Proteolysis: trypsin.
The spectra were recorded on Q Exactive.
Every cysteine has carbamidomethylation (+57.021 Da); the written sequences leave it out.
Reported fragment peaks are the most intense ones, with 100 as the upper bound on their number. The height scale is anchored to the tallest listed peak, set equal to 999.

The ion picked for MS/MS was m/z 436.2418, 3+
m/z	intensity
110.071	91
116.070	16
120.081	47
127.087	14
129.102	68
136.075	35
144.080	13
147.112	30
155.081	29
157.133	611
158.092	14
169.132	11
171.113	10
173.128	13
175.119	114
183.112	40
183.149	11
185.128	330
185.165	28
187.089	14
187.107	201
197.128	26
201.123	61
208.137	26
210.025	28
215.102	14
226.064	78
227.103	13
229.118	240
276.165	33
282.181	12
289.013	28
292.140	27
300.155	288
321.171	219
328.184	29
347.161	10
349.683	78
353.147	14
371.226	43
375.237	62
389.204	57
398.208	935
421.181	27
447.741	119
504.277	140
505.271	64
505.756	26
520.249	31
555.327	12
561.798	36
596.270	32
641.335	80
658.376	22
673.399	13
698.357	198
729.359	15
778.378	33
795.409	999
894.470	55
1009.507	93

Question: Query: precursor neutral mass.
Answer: Evaluating 3 × (m/z − 1.00728) gives 1305.704 Da.

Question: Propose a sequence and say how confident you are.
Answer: LAIDVPGHEVTR
Conf.: 99%

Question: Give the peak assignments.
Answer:
- 175.119: y1
- 276.165: y2
- 375.237: y3
- 504.277: y4
- 641.335: y5
- 321.171: y5^2
- 698.357: y6
- 349.683: y6^2
- 795.409: y7
- 398.208: y7^2
- 894.470: y8
- 447.741: y8^2
- 1009.507: y9
- 561.798: y10^2
- 185.128: b2
- 158.092: y1-17
- 778.378: y7-17
- 389.204: y7-18^2
- 157.133: a2
- 127.087: internal PG-28
- 155.081: internal PG
- 169.132: internal VP-28
- 173.128: internal VT-28
- 183.112: internal VT-18
- 187.107: internal DV-28
- 197.128: internal VP
- 201.123: internal VT
- 215.102: internal DV
- 229.118: internal ID
- 292.140: internal PGH
- 300.155: internal AID
- 328.184: internal IDV
- 421.181: internal PGHE
- 520.249: internal PGHEV
- 110.071: imm. H